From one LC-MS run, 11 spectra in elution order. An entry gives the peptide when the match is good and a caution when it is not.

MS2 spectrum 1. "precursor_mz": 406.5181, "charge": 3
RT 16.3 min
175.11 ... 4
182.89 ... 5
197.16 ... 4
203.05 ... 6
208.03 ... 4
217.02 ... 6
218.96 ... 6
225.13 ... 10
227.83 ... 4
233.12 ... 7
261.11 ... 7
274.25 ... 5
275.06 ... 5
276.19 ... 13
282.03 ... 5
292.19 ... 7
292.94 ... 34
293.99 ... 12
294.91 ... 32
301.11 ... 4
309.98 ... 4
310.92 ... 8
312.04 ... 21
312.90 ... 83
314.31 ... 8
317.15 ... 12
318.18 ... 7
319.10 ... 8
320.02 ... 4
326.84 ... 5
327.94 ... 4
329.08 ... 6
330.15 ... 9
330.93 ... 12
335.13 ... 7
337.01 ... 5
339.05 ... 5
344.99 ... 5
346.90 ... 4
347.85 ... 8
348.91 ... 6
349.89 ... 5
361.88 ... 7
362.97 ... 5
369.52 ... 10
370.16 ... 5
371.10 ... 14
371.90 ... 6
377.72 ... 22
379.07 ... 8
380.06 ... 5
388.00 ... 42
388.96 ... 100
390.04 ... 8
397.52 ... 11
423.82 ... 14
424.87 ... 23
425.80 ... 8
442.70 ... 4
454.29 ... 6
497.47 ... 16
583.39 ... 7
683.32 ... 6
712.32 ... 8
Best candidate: SHGSHEEHAAR
Match confidence: fairly high, 90%
Not ruled out: -
Modifications: none
Explained intensity: 25%
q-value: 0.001
Neutral mass: 1216.532 Da
Fragment matches:
| m/z | ion |
|---|---|
| 175.11 | y1+ |
| 317.15 | y3+ |
| 454.29 | y4+ |
| 583.39 | y5+ |
| 712.32 | y6+ |
| 312.90 | y8+++ |
| 497.47 | y9++ |
| 377.72 | y10+++ |
| 225.13 | b2+ |
| 282.03 | b3+ |
| 347.85 | y6-H2O++ |
| 197.16 | a2+ |

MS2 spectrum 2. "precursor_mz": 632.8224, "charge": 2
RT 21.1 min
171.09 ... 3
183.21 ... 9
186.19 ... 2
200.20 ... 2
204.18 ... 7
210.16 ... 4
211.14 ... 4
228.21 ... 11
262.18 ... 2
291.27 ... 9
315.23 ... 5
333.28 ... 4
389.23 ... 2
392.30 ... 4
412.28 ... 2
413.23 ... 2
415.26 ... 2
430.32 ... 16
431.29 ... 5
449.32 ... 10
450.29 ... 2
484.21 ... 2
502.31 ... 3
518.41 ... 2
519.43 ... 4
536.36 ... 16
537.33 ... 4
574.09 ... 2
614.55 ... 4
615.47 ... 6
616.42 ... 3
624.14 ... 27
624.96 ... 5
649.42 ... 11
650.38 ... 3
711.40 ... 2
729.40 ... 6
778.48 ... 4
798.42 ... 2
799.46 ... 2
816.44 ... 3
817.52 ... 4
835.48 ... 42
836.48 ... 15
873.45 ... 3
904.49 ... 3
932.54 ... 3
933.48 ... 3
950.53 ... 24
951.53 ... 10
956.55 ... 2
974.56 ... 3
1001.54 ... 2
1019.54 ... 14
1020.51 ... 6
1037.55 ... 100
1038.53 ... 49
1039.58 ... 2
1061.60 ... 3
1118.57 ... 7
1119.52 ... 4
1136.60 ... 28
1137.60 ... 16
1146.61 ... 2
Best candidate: KVSN(+0.98)GELSGTSGK
Match confidence: high, 99%
Not ruled out: -
Modifications: deamidation on N4
Explained intensity: 84%
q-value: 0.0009
Neutral mass: 1263.630 Da
Fragment matches:
| m/z | ion |
|---|---|
| 204.18 | y2+ |
| 291.27 | y3+ |
| 392.30 | y4+ |
| 449.32 | y5+ |
| 536.36 | y6+ |
| 649.42 | y7+ |
| 778.48 | y8+ |
| 835.48 | y9+ |
| 950.53 | y10+ |
| 1037.55 | y11+ |
| 1136.60 | y12+ |
| 228.21 | b2+ |
| 315.23 | b3+ |
| 430.32 | b4+ |
| 729.40 | b7+ |
| 816.44 | b8+ |
| 873.45 | b9+ |
| 974.56 | b10+ |
| 1061.60 | b11+ |
| 186.19 | y2-H2O+ |
| 518.41 | y6-H2O+ |
| 817.52 | y9-H2O+ |
| 932.54 | y10-H2O+ |
| 1019.54 | y11-H2O+ |
| 210.16 | b2-H2O+ |
| 412.28 | b4-H2O+ |
| 413.23 | b4-NH3+ |
| 711.40 | b7-H2O+ |
| 798.42 | b8-H2O+ |
| 956.55 | b10-H2O+ |
| 200.20 | a2+ |
| 624.14 | parent-H2O++ |
| 450.29 | y5+ isotope |
| 537.33 | y6+ isotope |
| 650.38 | y7+ isotope |
| 836.48 | y9+ isotope |
| 951.53 | y10+ isotope |
| 1038.53 | y11+ isotope |
| 1137.60 | y12+ isotope |

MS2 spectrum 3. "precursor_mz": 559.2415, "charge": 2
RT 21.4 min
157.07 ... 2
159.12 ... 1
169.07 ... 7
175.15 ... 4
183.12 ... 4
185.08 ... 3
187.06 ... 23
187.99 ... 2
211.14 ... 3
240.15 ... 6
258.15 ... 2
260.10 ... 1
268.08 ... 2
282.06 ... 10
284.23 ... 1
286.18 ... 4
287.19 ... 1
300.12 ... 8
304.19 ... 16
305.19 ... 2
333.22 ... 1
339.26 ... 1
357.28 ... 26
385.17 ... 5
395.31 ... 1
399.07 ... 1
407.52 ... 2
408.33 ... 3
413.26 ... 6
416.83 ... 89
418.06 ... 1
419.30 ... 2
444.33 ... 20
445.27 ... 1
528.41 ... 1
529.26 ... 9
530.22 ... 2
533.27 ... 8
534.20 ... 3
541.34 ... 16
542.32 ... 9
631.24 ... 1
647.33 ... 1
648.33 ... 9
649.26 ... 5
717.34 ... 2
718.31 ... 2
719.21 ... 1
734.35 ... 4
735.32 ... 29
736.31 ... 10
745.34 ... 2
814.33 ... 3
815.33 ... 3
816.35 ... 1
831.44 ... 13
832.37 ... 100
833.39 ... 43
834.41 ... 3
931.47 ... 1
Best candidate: EGVPSN(+0.98)NDER
Match confidence: fairly high, 85%
Not ruled out: EGVPSNN(+0.98)DER, very low, 10%
The doubt is over which residue is modified.
Modifications: deamidation on N6
Explained intensity: 66%
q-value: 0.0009
Neutral mass: 1116.468 Da
Fragment matches (top candidate):
| m/z | ion |
|---|---|
| 175.15 | y1+ |
| 304.19 | y2+ |
| 533.27 | y4+ |
| 648.33 | y5+ |
| 735.32 | y6+ |
| 832.37 | y7+ |
| 416.83 | y7++ |
| 187.06 | b2+ |
| 157.07 | y1-H2O+ |
| 718.31 | y6-NH3+ |
| 169.07 | b2-H2O+ |
| 268.08 | b3-H2O+ |
| 258.15 | a3+ |
| 534.20 | y4+ isotope |
| 649.26 | y5+ isotope |
| 719.21 | y6-NH3+ isotope |
| 736.31 | y6+ isotope |
| 833.39 | y7+ isotope |

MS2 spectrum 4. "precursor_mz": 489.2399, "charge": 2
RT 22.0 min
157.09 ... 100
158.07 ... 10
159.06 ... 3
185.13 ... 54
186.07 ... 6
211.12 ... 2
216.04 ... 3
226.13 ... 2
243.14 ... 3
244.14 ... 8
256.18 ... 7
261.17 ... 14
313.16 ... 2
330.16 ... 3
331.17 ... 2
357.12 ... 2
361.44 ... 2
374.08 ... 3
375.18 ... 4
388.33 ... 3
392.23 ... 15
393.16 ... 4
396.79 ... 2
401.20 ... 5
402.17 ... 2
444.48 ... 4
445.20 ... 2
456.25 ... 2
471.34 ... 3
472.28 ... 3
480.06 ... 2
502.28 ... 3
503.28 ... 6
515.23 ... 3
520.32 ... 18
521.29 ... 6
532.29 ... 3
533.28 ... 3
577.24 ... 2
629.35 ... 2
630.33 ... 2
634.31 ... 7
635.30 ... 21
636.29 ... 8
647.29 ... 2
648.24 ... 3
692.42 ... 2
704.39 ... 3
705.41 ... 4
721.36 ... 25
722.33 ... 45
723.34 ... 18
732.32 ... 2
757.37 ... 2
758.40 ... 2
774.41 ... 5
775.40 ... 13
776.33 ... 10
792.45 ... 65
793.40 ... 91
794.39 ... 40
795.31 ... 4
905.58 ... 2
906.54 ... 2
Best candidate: ALASN(+0.98)QMNK
Match confidence: fairly high, 90%
Not ruled out: ALASNQ(+0.98)MNK, very low, 10%
The doubt is over which residue is modified.
Modifications: deamidation on N5
Explained intensity: 69%
Neutral mass: 976.465 Da
Fragment matches (top candidate):
| m/z | ion |
|---|---|
| 261.17 | y2+ |
| 392.23 | y3+ |
| 520.32 | y4+ |
| 635.30 | y5+ |
| 722.33 | y6+ |
| 793.40 | y7+ |
| 906.54 | y8+ |
| 185.13 | b2+ |
| 256.18 | b3+ |
| 243.14 | y2-H2O+ |
| 244.14 | y2-NH3+ |
| 375.18 | y3-NH3+ |
| 502.28 | y4-H2O+ |
| 503.28 | y4-NH3+ |
| 704.39 | y6-H2O+ |
| 775.40 | y7-H2O+ |
| 157.09 | a2+ |
| 393.16 | y3+ isotope |
| 521.29 | y4+ isotope |
| 636.29 | y5+ isotope |
| 723.34 | y6+ isotope |
| 794.39 | y7+ isotope |

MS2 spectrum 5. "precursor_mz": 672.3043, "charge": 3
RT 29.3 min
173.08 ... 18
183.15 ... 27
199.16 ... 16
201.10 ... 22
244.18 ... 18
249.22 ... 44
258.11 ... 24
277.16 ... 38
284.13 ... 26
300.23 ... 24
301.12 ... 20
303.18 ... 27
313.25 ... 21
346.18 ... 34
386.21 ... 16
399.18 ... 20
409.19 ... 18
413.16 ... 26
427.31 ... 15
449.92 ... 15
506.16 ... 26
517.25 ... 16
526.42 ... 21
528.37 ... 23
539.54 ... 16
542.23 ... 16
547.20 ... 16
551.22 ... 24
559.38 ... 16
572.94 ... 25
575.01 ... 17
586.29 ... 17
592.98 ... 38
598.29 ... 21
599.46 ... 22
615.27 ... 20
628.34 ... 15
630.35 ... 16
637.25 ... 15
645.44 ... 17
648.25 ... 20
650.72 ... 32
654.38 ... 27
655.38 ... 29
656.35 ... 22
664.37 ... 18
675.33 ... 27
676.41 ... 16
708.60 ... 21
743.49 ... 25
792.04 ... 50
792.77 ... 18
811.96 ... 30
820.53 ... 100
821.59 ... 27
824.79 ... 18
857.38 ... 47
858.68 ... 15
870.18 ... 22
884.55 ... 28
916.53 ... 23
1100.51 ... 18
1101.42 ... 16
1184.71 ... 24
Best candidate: IYVGPADDGGWSQAHDNGR
Match confidence: high, 99%
Not ruled out: -
Modifications: none
Explained intensity: 30%
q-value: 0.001
Neutral mass: 2013.891 Da
Fragment matches:
| m/z | ion |
|---|---|
| 346.18 | y3+ |
| 598.29 | y5+ |
| 884.55 | y8+ |
| 1184.71 | y11+ |
| 592.98 | y11++ |
| 650.72 | y12++ |
| 743.49 | y14++ |
| 792.04 | y15++ |
| 820.53 | y16++ |
| 870.18 | y17++ |
| 277.16 | b2+ |
| 249.22 | a2+ |

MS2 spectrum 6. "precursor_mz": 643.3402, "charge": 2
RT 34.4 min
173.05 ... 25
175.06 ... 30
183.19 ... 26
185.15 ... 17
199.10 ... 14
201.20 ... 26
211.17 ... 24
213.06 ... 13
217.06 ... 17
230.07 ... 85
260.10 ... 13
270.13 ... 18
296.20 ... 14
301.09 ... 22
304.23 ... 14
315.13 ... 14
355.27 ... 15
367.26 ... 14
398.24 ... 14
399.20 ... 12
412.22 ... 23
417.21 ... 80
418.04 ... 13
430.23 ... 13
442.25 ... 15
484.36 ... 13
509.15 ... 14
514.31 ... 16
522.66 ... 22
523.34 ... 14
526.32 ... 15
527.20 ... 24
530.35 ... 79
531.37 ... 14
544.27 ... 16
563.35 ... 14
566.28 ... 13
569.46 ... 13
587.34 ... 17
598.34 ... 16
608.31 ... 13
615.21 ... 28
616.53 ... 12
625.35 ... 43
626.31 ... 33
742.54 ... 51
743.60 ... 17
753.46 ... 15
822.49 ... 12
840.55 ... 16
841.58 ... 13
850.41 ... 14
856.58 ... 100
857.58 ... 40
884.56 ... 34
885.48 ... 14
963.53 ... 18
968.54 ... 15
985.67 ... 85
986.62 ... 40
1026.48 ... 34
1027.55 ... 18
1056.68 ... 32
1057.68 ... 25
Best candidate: N(+0.98)GGAENVLILER
Match confidence: high, 98%
Not ruled out: -
Modifications: deamidation on N1
Explained intensity: 56%
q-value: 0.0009
Neutral mass: 1284.666 Da
Fragment matches:
| m/z | ion |
|---|---|
| 175.06 | y1+ |
| 304.23 | y2+ |
| 417.21 | y3+ |
| 530.35 | y4+ |
| 742.54 | y6+ |
| 856.58 | y7+ |
| 985.67 | y8+ |
| 1056.68 | y9+ |
| 173.05 | b2+ |
| 230.07 | b3+ |
| 301.09 | b4+ |
| 430.23 | b5+ |
| 544.27 | b6+ |
| 968.54 | y8-NH3+ |
| 213.06 | b3-NH3+ |
| 412.22 | b5-H2O+ |
| 527.20 | b6-NH3+ |
| 625.35 | b7-H2O+ or y5-H2O+ |
| 418.04 | y3+ isotope |
| 531.37 | y4+ isotope |
| 743.60 | y6+ isotope |
| 857.58 | y7+ isotope |
| 986.62 | y8+ isotope |
| 1057.68 | y9+ isotope |

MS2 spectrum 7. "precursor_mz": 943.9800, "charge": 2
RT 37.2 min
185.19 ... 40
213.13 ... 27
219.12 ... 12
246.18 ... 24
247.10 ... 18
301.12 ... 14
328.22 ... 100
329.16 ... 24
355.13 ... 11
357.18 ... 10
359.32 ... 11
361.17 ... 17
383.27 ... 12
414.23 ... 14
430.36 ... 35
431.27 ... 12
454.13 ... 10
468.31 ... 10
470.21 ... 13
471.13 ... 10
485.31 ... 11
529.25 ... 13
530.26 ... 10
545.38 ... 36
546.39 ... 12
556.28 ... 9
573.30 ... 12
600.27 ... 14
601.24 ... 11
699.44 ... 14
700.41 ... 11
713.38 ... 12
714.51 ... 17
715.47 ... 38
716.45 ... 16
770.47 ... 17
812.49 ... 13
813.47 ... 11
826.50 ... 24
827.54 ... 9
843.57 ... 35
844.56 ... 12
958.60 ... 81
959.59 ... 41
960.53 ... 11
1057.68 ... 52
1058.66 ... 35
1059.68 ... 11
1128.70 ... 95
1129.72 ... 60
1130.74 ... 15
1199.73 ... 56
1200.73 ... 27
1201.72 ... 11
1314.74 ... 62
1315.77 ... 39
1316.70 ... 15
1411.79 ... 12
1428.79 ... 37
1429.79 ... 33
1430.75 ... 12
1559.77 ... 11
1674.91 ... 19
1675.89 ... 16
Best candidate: IVDMNN(+0.98)AAVDQGIDALVK
Match confidence: fairly high, 85%
Not ruled out: something unlisted, very low, 15%
Modifications: deamidation on N6
Explained intensity: 74%
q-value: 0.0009
Neutral mass: 1885.945 Da
Fragment matches:
| m/z | ion |
|---|---|
| 246.18 | y2+ |
| 359.32 | y3+ |
| 430.36 | y4+ |
| 545.38 | y5+ |
| 715.47 | y7+ |
| 843.57 | y8+ |
| 958.60 | y9+ |
| 1057.68 | y10+ |
| 529.25 | y10++ |
| 1128.70 | y11+ |
| 1199.73 | y12+ |
| 1314.74 | y13+ |
| 1428.79 | y14+ |
| 1559.77 | y15+ |
| 1674.91 | y16+ |
| 213.13 | b2+ |
| 328.22 | b3+ |
| 573.30 | b5+ |
| 826.50 | y8-NH3+ |
| 1411.79 | y14-NH3+ |
| 556.28 | b5-NH3+ |
| 812.49 | b8-H2O+ |
| 185.19 | a2+ |
| 546.39 | y5+ isotope |
| 716.45 | y7+ isotope |
| 827.54 | y8-NH3+ isotope |
| 844.56 | y8+ isotope |
| 959.59 | y9+ isotope |
| 1058.66 | y10+ isotope |
| 1129.72 | y11+ isotope |
| 1200.73 | y12+ isotope |
| 1315.77 | y13+ isotope |
| 1429.79 | y14+ isotope |
| 1675.89 | y16+ isotope |

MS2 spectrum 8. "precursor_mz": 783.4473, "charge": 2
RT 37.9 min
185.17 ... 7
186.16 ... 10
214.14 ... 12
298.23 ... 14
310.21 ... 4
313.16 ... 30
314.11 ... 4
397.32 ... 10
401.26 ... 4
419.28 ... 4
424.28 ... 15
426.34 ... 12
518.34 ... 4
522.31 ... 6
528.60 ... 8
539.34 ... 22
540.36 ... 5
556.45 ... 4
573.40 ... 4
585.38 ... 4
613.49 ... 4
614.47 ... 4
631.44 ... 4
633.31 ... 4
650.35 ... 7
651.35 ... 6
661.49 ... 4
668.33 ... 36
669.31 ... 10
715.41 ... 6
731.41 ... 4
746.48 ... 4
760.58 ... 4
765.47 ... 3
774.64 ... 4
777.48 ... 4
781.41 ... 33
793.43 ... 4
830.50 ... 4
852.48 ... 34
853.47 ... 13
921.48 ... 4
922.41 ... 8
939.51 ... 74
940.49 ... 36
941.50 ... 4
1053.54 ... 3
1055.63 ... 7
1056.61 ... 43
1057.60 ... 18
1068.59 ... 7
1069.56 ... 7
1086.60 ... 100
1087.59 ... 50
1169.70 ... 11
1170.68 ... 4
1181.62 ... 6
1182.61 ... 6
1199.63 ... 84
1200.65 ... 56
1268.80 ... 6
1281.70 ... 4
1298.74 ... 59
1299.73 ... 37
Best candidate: ALIVLPEN(+0.98)NEAIIR
Match confidence: low, 60%
Not ruled out: something unlisted, low, 40%
Neutral mass: 1564.880 Da
Fragment matches:
| m/z | ion |
|---|---|
| 401.26 | y3+ |
| 715.41 | y6+ |
| 830.50 | y7+ |
| 1056.61 | y9+ |
| 528.60 | y9++ |
| 1169.70 | y10+ |
| 585.38 | y10++ |
| 1268.80 | y11+ |
| 185.17 | b2+ |
| 298.23 | b3+ |
| 397.32 | b4+ |
| 774.64 | parent-H2O++ |
| 1057.60 | y9+ isotope |
| 1170.68 | y10+ isotope |

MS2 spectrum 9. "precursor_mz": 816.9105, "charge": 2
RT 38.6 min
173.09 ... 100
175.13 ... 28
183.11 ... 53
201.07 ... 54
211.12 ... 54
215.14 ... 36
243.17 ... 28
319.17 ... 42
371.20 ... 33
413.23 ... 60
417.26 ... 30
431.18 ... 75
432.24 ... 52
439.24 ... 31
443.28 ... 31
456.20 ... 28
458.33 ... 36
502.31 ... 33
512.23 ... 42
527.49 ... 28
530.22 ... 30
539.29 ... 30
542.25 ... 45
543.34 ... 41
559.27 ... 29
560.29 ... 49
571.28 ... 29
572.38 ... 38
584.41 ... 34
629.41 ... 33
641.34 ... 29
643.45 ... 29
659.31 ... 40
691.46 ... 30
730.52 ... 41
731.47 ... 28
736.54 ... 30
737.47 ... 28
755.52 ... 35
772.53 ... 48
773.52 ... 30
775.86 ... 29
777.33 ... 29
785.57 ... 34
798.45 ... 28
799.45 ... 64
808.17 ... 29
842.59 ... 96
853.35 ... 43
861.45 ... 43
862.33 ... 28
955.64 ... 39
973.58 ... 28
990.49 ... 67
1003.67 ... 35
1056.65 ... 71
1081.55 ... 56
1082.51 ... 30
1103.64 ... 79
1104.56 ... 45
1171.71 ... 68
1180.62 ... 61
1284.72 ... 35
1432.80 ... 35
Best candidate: TVDDVIEMAVQIN(+0.98)GK
Match confidence: fairly high, 95%
Not ruled out: -
Modifications: deamidation on N13
Explained intensity: 38%
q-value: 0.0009
Neutral mass: 1631.806 Da
Fragment matches:
| m/z | ion |
|---|---|
| 319.17 | y3+ |
| 560.29 | y5+ |
| 730.52 | y7+ |
| 861.45 | y8+ |
| 990.49 | y9+ |
| 1103.64 | y10+ |
| 1432.80 | y13+ |
| 201.07 | b2+ |
| 431.18 | b4+ |
| 530.22 | b5+ |
| 643.45 | b6+ |
| 542.25 | y5-H2O+ |
| 641.34 | y6-H2O+ |
| 183.11 | b2-H2O+ |
| 413.23 | b4-H2O+ |
| 512.23 | b5-H2O+ |
| 173.09 | a2+ |
| 659.31 | y6+ or y12++ |
| 808.17 | parent-H2O++ |
| 862.33 | y8+ isotope |
| 1104.56 | y10+ isotope |

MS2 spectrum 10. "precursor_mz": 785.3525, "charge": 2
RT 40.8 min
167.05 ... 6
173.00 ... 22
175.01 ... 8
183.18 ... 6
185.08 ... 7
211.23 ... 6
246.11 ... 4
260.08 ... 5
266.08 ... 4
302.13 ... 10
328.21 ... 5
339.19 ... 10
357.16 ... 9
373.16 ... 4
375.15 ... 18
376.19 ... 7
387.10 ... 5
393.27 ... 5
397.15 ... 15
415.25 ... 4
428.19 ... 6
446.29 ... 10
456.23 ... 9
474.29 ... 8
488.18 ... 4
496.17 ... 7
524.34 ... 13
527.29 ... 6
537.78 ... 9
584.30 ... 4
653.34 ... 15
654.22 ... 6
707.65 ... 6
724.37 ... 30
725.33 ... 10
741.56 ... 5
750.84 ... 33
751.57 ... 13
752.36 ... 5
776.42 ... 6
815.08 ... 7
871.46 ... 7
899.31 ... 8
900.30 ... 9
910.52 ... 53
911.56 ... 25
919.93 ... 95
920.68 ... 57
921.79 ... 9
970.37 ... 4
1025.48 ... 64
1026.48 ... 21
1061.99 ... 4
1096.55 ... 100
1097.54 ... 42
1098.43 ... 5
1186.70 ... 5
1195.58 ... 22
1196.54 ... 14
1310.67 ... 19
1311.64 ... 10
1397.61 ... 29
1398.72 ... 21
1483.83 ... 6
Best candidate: TASDVADWAEMFAR
Match confidence: high, 99%
Not ruled out: -
Modifications: none
Explained intensity: 61%
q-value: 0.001
Neutral mass: 1568.690 Da
Fragment matches:
| m/z | ion |
|---|---|
| 175.01 | y1+ |
| 246.11 | y2+ |
| 393.27 | y3+ |
| 524.34 | y4+ |
| 653.34 | y5+ |
| 724.37 | y6+ |
| 910.52 | y7+ |
| 1025.48 | y8+ |
| 1096.55 | y9+ |
| 1195.58 | y10+ |
| 1310.67 | y11+ |
| 1397.61 | y12+ |
| 173.00 | b2+ |
| 260.08 | b3+ |
| 375.15 | b4+ |
| 474.29 | b5+ |
| 357.16 | b4-H2O+ |
| 456.23 | b5-H2O+ |
| 527.29 | b6-H2O+ |
| 899.31 | b9-H2O+ |
| 446.29 | a5+ |
| 776.42 | parent-H2O++ |
| 654.22 | y5+ isotope |
| 725.33 | y6+ isotope |
| 911.56 | y7+ isotope |
| 1026.48 | y8+ isotope |
| 1097.54 | y9+ isotope |
| 1196.54 | y10+ isotope |
| 1311.64 | y11+ isotope |
| 1398.72 | y12+ isotope |

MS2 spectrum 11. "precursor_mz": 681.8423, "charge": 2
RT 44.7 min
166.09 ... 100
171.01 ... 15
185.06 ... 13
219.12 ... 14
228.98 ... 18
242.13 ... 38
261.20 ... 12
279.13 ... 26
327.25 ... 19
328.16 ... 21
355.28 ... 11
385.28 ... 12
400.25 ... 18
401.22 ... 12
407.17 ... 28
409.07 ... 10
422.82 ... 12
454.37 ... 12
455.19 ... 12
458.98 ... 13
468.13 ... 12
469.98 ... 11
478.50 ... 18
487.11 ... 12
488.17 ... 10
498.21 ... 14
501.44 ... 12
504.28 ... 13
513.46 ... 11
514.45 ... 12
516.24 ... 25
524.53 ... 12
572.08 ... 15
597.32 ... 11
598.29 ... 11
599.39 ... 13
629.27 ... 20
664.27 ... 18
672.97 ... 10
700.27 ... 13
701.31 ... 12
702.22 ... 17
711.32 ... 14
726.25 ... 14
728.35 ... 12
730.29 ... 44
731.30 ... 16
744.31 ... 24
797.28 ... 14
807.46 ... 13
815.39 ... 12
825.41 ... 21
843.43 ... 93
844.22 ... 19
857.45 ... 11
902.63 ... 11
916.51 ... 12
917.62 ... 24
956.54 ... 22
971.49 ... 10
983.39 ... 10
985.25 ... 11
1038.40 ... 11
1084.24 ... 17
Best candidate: IDVDEN(+0.98)GVIAGLF
Match confidence: fairly high, 95%
Not ruled out: -
Modifications: deamidation on N6
Explained intensity: 35%
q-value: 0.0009
Neutral mass: 1361.670 Da
Fragment matches:
| m/z | ion |
|---|---|
| 166.09 | y1+ |
| 279.13 | y2+ |
| 407.17 | y4+ |
| 228.98 | b2+ |
| 328.16 | b3+ |
| 572.08 | b5+ |
| 744.31 | b7+ |
| 843.43 | b8+ |
| 956.54 | b9+ |
| 261.20 | y2-H2O+ |
| 726.25 | b7-H2O+ |
| 825.41 | b8-H2O+ |
| 672.97 | parent-H2O++ |

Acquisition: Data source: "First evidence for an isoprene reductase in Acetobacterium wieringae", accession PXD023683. Sample details: organism: enrichment culture (Acetobacterium wieringae and Comamonas sp.); material: cells; medium: H2/bicarbonate minimal medium; treatment: no isoprene; time: 10 days. Digestion was done with trypsin. Instrument: Orbitrap Fusion Lumos; fragmentation: HCD. Fragment masses are of low resolution, good to about 0.5 m/z.